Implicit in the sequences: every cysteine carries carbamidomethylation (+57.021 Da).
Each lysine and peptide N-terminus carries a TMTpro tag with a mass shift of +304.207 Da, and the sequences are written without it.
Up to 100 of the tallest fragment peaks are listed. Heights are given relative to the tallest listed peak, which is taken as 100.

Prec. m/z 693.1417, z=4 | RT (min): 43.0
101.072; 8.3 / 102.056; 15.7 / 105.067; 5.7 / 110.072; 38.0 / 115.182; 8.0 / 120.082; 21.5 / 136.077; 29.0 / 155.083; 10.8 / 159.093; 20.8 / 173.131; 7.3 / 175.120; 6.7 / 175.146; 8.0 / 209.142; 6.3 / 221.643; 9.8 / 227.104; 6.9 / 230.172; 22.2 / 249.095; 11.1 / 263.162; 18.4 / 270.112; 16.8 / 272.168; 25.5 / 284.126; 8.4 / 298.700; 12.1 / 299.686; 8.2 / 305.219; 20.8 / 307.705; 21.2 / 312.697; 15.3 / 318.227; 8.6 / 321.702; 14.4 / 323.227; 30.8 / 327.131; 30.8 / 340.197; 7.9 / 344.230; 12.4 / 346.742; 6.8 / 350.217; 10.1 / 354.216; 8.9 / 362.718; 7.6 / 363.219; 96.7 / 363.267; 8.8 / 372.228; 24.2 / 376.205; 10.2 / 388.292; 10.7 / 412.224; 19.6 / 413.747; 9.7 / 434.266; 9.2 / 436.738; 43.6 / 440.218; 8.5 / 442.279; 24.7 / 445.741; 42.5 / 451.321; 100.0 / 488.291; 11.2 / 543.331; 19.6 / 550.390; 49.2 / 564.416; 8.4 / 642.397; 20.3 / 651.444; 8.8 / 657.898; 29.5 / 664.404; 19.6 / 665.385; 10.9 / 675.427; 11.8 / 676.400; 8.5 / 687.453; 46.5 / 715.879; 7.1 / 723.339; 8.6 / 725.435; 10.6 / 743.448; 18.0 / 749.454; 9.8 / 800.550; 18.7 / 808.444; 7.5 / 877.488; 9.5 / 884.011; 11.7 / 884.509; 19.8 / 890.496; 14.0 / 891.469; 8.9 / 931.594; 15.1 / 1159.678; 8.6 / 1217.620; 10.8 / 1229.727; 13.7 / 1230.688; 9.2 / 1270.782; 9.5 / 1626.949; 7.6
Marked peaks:
ion	m/z
immonium E	102.06
immonium H	110.07
int PG	155.08
b1^2+	221.64
int PE	227.10
int TM(ox)	249.10
b2-18^2+	263.16
int PGD	270.11
b2^2+	272.17
int GPE	284.13
intact tag	305.22
b3-18^2+	312.70
b3^2+	321.70
y3^2+	344.23
b4-18^2+	363.22
b4^2+	372.23
b5-18^2+	436.74
int PGDGI	440.22
b1	442.28
b5^2+	445.74
y1	451.32
b2	543.33
y2	550.39
b3	642.40
y9^2+	664.40
y3	687.45
b4-18	725.44
b4	743.45
y11^2+	749.45
y4	800.55
y14^2+	884.01
y14^2+ isotope	884.51
b5	890.50
y5	931.59
y8	1270.78
Interpretation: HTVTM(ox)IPGDGIGPELMLHVK, probability 90%
Mods: oxidation on M5; Chemical formula: C111[13C]14H207N27[15N]4O34S2; Precursor error: +5.9 ppm; Matched intensity: 61%; Cleavages seen: 14 of 19; Protein: Isocitrate dehydrogenase [NAD] subunit gamma 1, mitochondrial (Idh3g, P70404); Residues: 55-74; Taxon: Mus musculus; Precursor neutral mass: 2768.538 Da; Residues whose order the peaks leave open: P7-D9, G10-I11, P13-L15

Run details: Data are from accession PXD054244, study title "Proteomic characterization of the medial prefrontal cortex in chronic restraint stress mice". Sample from Mus musculus. Conditions of this sample: material: medial prefrontal cortex. The sample was digested using trypsin. The instrument was Orbitrap Fusion Lumos.